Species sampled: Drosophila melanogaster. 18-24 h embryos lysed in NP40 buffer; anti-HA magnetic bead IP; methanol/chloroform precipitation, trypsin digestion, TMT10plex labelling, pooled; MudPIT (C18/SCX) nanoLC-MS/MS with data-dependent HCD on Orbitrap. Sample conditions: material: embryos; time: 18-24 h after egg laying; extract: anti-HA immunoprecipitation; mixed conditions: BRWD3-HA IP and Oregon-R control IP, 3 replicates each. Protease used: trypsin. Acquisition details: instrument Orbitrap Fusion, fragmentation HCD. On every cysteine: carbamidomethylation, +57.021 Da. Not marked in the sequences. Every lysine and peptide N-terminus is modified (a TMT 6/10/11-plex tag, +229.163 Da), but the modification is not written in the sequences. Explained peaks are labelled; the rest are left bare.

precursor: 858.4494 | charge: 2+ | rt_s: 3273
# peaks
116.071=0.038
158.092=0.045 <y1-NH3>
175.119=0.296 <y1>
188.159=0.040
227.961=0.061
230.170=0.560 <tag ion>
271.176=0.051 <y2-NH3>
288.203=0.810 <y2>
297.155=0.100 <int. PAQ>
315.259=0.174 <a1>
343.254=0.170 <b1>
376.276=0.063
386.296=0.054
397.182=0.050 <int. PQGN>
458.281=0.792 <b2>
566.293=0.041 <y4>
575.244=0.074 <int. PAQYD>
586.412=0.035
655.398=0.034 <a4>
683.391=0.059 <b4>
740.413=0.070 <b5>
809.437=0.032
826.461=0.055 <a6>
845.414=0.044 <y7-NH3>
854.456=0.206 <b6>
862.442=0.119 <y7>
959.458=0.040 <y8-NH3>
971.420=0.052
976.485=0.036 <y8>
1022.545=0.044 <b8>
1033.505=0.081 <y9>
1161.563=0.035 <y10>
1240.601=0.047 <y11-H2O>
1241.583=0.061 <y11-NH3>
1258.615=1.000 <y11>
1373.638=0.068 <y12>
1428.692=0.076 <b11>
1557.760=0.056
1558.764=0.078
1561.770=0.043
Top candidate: IDPQGNPAQYDIR (99%)
Mods: only the fixed ones
Calculated mass: 1714.8841 Da
Error: +0.1 ppm
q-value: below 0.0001
Taxon: Drosophila melanogaster
Measured neutral mass: 1714.884 Da